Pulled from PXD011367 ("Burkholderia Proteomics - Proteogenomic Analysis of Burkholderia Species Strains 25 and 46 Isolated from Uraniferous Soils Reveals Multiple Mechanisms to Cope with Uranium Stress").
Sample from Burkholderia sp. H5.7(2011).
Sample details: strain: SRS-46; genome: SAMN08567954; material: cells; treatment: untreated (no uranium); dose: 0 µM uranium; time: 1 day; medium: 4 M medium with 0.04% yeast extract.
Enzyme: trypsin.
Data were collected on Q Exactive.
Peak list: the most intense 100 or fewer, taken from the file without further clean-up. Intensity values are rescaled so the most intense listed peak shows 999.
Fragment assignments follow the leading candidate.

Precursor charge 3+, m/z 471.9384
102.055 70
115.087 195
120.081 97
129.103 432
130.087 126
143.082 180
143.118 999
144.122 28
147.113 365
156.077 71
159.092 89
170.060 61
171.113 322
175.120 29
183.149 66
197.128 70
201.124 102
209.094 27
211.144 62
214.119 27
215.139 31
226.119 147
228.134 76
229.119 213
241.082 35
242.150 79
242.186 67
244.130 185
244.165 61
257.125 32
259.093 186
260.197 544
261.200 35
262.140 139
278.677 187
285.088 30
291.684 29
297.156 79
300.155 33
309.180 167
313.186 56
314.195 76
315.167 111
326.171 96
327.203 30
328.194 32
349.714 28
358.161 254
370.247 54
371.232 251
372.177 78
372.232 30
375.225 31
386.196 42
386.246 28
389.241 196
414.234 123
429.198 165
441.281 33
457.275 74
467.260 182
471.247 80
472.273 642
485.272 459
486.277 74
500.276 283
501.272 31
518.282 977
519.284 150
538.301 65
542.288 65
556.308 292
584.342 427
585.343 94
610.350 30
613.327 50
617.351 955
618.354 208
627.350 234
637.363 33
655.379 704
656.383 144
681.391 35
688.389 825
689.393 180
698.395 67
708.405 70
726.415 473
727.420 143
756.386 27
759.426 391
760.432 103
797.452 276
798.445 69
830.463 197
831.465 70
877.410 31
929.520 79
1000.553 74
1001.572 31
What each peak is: 147.11: y1 +K | 260.20: y2 +L | 389.24: y3 +E | 518.28: y4 +E | 617.35: y5 +V | 309.18: y5^2 | 688.39: y6 +A | 759.43: y7 +A | 830.46: y8 +A | 171.11: b2 +GI | 414.23: b4 +DK | 485.27: b5 +A | 584.34: b6 +V | 655.38: b7 +A | 328.19: b7^2 | 726.42: b8 +A | 797.45: b9 +A | 129.10: y1-H2O | 130.09: y1-NH3 | 242.19: y2-H2O | 371.23: y3-H2O | 500.28: y4-H2O | 467.26: b5-H2O | 637.36: b7-H2O | 708.41: b8-H2O | 143.12: a2 | 457.28: a5 | 115.09: int(AA-CO) | 143.08: int(AA) | 201.12: int(ID-CO) | 214.12: int(AAA) | 229.12: int(ID) | 241.08: int(EE-H2O) | 242.15: int(AVA) | 244.13: int(DK) | 259.09: int(EE) | 300.16: int(AVE) | 313.19: int(AVAA) | 315.17: int(DKA) | 358.16: int(VEE) | 370.25: int(KAVA) | 372.18: int(EEL) | 429.20: int(AVEE) | 471.25: int(VEEL) | 102.06: E immonium | 144.12: a2 iso1 | 261.20: y2 iso1 | 372.23: y3-H2O iso1 | 486.28: b5 iso1 | 519.28: y4 iso1 | 585.34: b6 iso1 | 618.35: y5 iso1 | 656.38: b7 iso1 | 689.39: y6 iso1 | 727.42: b8 iso1 | 760.43: y7 iso1 | 831.47: y8 iso1
Peptide candidates:
1) GIDKAVAAAVEELK (high, 99%)
Mods: none
Elemental formula: C62H108N16O21
Error: +4.2 ppm
Cleavages seen: 11 of 13
Order taken from the database: G1-I2, D3-K4